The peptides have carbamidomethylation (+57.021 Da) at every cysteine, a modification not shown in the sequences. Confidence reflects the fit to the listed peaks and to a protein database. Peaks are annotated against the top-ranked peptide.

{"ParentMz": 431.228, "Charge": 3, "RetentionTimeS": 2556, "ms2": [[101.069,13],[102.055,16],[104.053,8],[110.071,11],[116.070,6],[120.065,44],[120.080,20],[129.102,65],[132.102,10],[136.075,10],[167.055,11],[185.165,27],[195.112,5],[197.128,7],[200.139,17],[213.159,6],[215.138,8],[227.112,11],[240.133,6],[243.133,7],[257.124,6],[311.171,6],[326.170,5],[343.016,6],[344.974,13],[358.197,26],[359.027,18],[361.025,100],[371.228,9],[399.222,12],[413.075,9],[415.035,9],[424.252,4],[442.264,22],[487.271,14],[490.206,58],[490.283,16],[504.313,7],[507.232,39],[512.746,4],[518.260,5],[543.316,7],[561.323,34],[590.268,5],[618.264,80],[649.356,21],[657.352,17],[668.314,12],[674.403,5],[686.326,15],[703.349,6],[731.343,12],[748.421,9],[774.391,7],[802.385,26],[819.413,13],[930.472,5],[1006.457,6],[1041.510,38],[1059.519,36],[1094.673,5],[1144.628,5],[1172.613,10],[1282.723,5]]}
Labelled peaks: 618.26 b5, 490.21 b4, 120.07 y1, 1041.51 b9-18, 1059.52 b9, 561.32 y5, 802.39 b7, 442.26 int. LAKE, 102.06 y1-18, 490.28 y4, 101.07 Q immonium, 731.34 b6, 227.11 b2-17, 1172.61 b10, 371.23 int. KEL, 104.05 M immonium, 215.14 y2-18, 543.32 y5-18, 774.39 a7, 703.35 a6, 590.27 a5, 674.40 y6, 930.47 b8
Suggested sequence: SRMDQLAKELT
Posterior probability: 99%
PTMs: none; Molecular formula: C53H94N16O19S; Explained intensity: 44%; Bond coverage: 7 of 10; From protein: Chromogranin-A (Chga, P26339); Residues: 359-369; Measured neutral mass: 1290.662 Da

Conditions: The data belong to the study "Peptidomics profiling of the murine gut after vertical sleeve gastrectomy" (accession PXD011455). The sample was prepared from Mus musculus. Recorded for this sample: extract: 80% acetonitrile supernatant, HLB solid phase extraction, reduced and alkylated peptides. No protease step here; the peptides were measured undigested. The instrument was Q Exactive.